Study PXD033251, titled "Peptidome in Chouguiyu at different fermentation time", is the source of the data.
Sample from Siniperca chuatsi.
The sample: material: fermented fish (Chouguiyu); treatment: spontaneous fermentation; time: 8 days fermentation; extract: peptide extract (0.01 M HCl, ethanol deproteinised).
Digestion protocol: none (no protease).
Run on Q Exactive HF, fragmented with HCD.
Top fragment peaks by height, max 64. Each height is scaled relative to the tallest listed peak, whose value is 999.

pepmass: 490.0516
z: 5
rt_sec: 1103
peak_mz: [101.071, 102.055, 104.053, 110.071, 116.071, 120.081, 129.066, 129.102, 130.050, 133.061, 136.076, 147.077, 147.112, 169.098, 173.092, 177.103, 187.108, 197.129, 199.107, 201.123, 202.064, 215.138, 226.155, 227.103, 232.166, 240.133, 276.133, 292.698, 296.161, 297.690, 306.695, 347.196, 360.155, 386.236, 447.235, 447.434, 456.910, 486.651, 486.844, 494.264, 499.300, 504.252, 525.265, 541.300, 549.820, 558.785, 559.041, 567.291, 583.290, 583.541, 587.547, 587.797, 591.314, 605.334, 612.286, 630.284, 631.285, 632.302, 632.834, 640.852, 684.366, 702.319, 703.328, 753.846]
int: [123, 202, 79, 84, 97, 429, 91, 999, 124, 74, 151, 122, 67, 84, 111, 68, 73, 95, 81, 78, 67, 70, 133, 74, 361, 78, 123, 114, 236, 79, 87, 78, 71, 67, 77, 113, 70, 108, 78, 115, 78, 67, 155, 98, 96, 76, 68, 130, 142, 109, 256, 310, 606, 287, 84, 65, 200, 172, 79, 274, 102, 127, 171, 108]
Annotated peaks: 101.071 -> immonium Q | 102.055 -> immonium E | 104.053 -> immonium M | 129.066 -> y1-H2O | 130.050 -> y1-NH3 | 147.077 -> y1 | 177.103 -> b3-H2O(2+) | 187.108 -> a2 | 297.690 -> b5-H2O(2+) | 306.695 -> b5(2+) | 447.235 -> y18(5+) | 447.434 -> y18(5+) M+1 | 486.651 -> precursor-NH3(5+) | 499.300 -> b4 | 504.252 -> y4 | 567.291 -> y9(2+) | 612.286 -> y15(3+) | 753.846 -> y12(2+)
First choice: VDRKLAEKDEEMEQIKRNSQ
Estimated probability: 90%
Could also be: nothing close
Mods: none; Elemental formula: C100H172N32O37S; Monoisotopic mass: 2445.2282 Da; Precursor error: -2.7 ppm; Matched intensity: 19%; Backbone bonds with an ion: 7 of 19; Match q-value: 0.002; Precursor neutral mass: 2445.222 Da; Order taken from the database: V1-D2, R3-K4, A6-K8, D9-E11, M12-K16, R17-S19